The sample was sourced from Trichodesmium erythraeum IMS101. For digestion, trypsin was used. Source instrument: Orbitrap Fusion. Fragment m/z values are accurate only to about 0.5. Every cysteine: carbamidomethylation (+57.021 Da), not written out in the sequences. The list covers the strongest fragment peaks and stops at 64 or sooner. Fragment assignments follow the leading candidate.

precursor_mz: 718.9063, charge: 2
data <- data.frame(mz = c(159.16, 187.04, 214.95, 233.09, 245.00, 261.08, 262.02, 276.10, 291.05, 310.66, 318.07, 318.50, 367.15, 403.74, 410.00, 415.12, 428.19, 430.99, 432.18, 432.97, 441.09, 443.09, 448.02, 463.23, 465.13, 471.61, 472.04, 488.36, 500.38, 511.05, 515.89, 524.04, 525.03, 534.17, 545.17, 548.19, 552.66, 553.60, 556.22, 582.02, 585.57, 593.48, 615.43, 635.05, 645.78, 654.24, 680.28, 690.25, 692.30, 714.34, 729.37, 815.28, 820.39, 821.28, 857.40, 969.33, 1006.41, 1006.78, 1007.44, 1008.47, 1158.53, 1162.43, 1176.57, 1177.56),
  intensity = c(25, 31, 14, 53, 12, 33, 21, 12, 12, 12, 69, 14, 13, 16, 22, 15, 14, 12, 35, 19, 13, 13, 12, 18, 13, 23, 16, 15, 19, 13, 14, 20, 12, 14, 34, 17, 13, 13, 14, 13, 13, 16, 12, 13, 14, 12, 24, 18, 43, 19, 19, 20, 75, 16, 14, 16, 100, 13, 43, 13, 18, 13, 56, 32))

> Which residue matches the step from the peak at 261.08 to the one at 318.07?
The gap equals 56.99 and corresponds to glycine (G), which has a residue mass of 57.02.

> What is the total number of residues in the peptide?
Residue count: 12.

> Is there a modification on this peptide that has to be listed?
No modifications to list.

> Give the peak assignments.
m/z 262.02: y2 +SR
m/z 432.18: y4 +AV
m/z 545.17: y5 +I
m/z 692.30: y6 +F
m/z 820.39: y7 +Q
m/z 1006.41: y8 +W
m/z 1176.57: y10 +GL
m/z 261.08: b2 +LF
m/z 318.07: b3 +G
m/z 245.00: y2-NH3
m/z 415.12: y4-NH3
m/z 233.09: a2
m/z 1158.53: b10-NH3 or y10-H2O
m/z 821.28: y7 isotope
m/z 1177.56: y10 isotope

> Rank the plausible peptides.
LFGLWQFIAVSR
Conf.: secure

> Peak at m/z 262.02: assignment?
m/z: 262.02 | Ion: y2 | Description: the last 2 residues (SR), charge 1+

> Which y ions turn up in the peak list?
y2, y4, y5, y6, y7, y8 and y10.